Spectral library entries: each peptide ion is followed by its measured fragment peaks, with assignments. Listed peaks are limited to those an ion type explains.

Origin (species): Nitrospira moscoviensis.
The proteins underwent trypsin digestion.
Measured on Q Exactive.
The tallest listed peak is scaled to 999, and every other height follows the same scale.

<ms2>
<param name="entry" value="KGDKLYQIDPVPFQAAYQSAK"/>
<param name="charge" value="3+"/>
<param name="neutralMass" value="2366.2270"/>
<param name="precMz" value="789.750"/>
<moz>169.134 197.129 213.088 216.098 217.134 245.129 249.160 277.156 292.129 305.182 373.188 429.247 433.242 444.224 515.263 524.319 531.286 542.331 555.784 596.303 667.343 678.323 705.388 738.375 833.454 848.422 849.412 866.437 946.541 1013.507 1061.565 1110.559 1257.684</moz>
<abundance>340 126 79 90 497 319 358 158 202 159 380 132 148 140 145 120 141 92 190 227 252 101 93 408 169 90 211 367 186 261 337 999 267</abundance>
<ion>"int(PV-CO)" "int(PV)" "int(DP)" "int(QS)" "int(PF-CO)" "int(PF)" "int(LY-CO)" "int(LY)" "int(YQ)" "y3" "int(PFQ)" "b4" "y4" "int(PFQA)" "int(PFQAA)" "b5-H2O" "b9^2+" "b5" "y10^2+" "y5" "y6" "int(PFQAAY)" "b6" "y7" "b7" "y8-H2O" "y8-NH3" "y8" "b8" "y9" "b9" "y10" "b11"</ion>
</ms2>
Reliability: very strong, 99%

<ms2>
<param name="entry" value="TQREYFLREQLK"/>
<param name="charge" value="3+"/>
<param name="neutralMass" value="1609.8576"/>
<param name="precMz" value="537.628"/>
<moz>120.081 129.103 130.087 136.076 147.113 230.113 386.212 515.257 547.791 612.313 656.378 676.342 678.324 732.888 825.385</moz>
<abundance>282 999 699 772 600 64 72 83 67 197 61 341 99 62 66</abundance>
<ion>"Imm-F" "y1-H2O" "y1-NH3" "Imm-Y" "y1" "b2" "b3" "b4" "b8^2+" "b9^2+" "y5-NH3" "b10^2+" "b5" "b11^2+" "b6"</ion>
</ms2>
Reliability: very strong, 99%

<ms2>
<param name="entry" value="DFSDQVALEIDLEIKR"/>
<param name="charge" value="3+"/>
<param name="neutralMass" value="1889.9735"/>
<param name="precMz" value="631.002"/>
<moz>143.118 157.134 171.113 175.071 175.119 185.129 200.140 203.066 215.139 228.135 235.108 243.135 244.093 263.103 314.173 331.126 416.300 430.195 545.344 658.432 773.458 886.534 1015.583 1128.666 1199.704</moz>
<abundance>67 132 63 50 270 88 57 82 105 50 999 66 136 115 59 173 67 50 83 165 212 239 268 160 189</abundance>
<ion>"int(VA-CO)" "int(AL-CO)" "int(VA)" "int(SD-CO)" "y1" "int(AL)" "y3-NH3^2+" "int(SD)" "int(LE-CO)" "int(QV)" "a2" "int(LE)" "int(DQ)" "b2" "int(ALE)" "int(SDQ)" "y3" "int(SDQV)" "y4" "y5" "y6" "y7" "y8" "y9" "y10"</ion>
</ms2>
Reliability: very strong, 99%

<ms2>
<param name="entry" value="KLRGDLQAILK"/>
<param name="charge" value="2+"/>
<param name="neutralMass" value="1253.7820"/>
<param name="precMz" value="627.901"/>
<moz>101.072 129.103 130.087 147.113 242.188 260.197 433.251 441.762 498.304 570.336 882.518 995.602 996.587</moz>
<abundance>191 999 316 552 111 374 90 385 191 89 290 305 113</abundance>
<ion>"Imm-Q" "y1-H2O" "y1-NH3" "y1" "b2" "y2" "b8-NH3^2+" "b8^2+" "b9^2+" "b5" "b8" "b9" "y9-NH3"</ion>
</ms2>
Reliability: very strong, 99%

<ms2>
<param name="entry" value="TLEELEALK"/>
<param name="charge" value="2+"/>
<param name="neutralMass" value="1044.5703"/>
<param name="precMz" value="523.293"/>
<moz>74.061 84.045 84.082 86.097 102.056 129.103 130.087 147.113 187.144 197.128 201.087 215.139 225.124 241.082 243.134 259.093 260.197 314.171 326.172 331.234 354.166 372.177 442.266 443.215 460.277 501.220 573.358 684.396 702.404 813.439 831.446</moz>
<abundance>65 36 23 194 30 45 29 71 999 17 30 171 11 14 69 52 53 68 20 86 51 40 14 24 40 19 45 11 48 25 120</abundance>
<ion>"a1" "Imm-E-H2O" "Imm-K-NH3" "Imm-L/I" "Imm-E" "y1-H2O" "y1-NH3" "y1" "a2" "b2-H2O" "int(EA)" "b2" "int(LE-H2O)" "int(EE-H2O)" "int(LE)" "int(EE)" "y2" "int(LEA)" "b3-H2O" "y3" "int(LEE-H2O)" "int(LEE)" "y4-H2O" "int(ELEA)" "y4" "int(EELE)" "y5" "y6-H2O" "y6" "y7-H2O" "y7"</ion>
</ms2>
Reliability: very strong, 99%